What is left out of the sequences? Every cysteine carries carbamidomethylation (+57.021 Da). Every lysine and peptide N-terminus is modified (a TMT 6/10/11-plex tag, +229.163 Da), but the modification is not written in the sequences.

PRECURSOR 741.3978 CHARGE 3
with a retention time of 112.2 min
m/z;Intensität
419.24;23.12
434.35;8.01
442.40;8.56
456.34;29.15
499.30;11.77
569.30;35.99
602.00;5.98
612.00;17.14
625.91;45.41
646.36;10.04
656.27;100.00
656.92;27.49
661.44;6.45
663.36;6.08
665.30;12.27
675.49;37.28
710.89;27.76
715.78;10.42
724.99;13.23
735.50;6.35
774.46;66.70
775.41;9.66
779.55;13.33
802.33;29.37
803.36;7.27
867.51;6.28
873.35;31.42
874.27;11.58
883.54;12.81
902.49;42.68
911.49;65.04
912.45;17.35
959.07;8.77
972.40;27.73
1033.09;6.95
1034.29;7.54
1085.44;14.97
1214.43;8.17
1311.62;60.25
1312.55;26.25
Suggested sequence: GIVFQHPEIVAHMDLMR
Assignment confidence: 99%
Modified residues: only the fixed ones
Calculated mass: 2221.1703 Da
Error: +0.6 ppm
Backbone bonds with an ion: 12 of 16
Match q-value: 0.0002
Protein match: Laminin subunit alpha-2 (LAMA2, P24043)
Residues: 1209-1225
Taxon: Homo sapiens
Ions assigned: 419.24 is y3, 665.30 is y5, 802.33 is y6, 873.35 is y7, 972.40 is y8, 1085.44 is y9, 1214.43 is y10, 1311.62 is y11, 656.27 is y11++, 724.99 is y12++, 499.30 is b3, 646.36 is b4, 774.46 is b5, 911.49 is b6, 456.34 is b6++, 569.30 is b8++, 625.91 is b9++, 675.49 is b10++, 710.89 is b11++, 779.55 is b12++, 902.49 is b14++, 959.07 is b15++, 715.78 is y12-H2O++, 883.54 is a6, 735.50 is precursor-H2O+++, 775.41 is b5 isotope, 803.36 is y6 isotope, 874.27 is y7 isotope, 912.45 is b6 isotope, 1312.55 is y11 isotope

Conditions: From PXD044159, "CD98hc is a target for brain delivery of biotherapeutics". Species sampled: Homo sapiens. Brain capillaries lysed in DDM buffer, sonicated, reduced/alkylated, TCA-precipitated, LysC/trypsin digested, TMT 10-plex labelled, pooled, high-pH reversed-phase fractionated into 8 fractions; LC-MS2/MS3 on Orbitrap Fusion. Digestion of the proteins employed trypsin. Peptides were fragmented with CID and the spectra were recorded on Orbitrap Fusion. Fragment m/z values are accurate only to about 0.5.